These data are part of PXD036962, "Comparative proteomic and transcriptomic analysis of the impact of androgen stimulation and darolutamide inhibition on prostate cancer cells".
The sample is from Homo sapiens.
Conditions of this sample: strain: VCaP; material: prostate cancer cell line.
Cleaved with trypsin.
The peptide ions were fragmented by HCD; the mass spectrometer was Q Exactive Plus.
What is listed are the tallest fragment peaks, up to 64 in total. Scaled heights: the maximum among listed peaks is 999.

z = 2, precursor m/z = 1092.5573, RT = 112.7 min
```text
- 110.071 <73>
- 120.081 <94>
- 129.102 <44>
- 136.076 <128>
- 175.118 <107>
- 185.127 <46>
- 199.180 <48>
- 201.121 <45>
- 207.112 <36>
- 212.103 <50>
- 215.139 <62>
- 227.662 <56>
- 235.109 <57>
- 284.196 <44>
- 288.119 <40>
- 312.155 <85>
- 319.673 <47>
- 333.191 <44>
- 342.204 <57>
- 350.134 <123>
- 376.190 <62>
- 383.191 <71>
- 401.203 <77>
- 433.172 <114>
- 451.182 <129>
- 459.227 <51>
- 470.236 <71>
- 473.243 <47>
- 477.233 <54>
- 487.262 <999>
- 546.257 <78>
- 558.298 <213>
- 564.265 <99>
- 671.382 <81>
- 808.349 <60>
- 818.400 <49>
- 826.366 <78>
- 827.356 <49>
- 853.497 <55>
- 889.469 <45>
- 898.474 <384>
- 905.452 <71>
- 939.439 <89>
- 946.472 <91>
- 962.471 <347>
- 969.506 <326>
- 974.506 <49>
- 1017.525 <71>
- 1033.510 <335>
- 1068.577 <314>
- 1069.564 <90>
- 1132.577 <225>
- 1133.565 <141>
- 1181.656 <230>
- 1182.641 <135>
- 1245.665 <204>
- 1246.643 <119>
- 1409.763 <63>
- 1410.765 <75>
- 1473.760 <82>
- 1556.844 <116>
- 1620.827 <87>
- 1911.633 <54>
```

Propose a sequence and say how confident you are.
YADTLFDILVAGSM(ox)LAPGGTR - 99%

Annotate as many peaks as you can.
487.262 y5+, 898.474 y10-CH4SO+, 962.471 y10+, 1033.510 y11+, 969.506 y11-CH4SO+, 1068.577 y12-CH4SO+, 1181.656 y13-CH4SO+, 1132.577 y12+, 558.298 y6+, 1245.665 y13+, 451.182 b4+, 136.076 imm. Y, 350.134 b3+, 1556.844 y16-CH4SO+, 433.172 b4-H2O+, 175.118 y1+, 564.265 b5+, 120.081 imm. F, 939.439 b8+, 1620.827 y16+, 1473.760 y15+, 671.382 y7+, 546.257 b5-H2O+, 826.366 b7+, 401.203 int. ADTL, 1410.765 y15-CH4SO+ 13C, 470.236 y5-NH3+, 905.452 y9+, 1409.763 y15-CH4SO+, 215.139 int. TL, 808.349 b7-H2O+, 235.109 b2+, 342.204 int. DIL, 477.233 int. DTLF, 212.103 int. PGG, 185.127 int. LA, 333.191 y3+, 284.196 int. LVA, 288.119 int. ADT, 207.112 a2+

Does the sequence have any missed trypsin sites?
Missed sites: 0.

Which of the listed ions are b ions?
b2, b3, b4, b5, b7 and b8.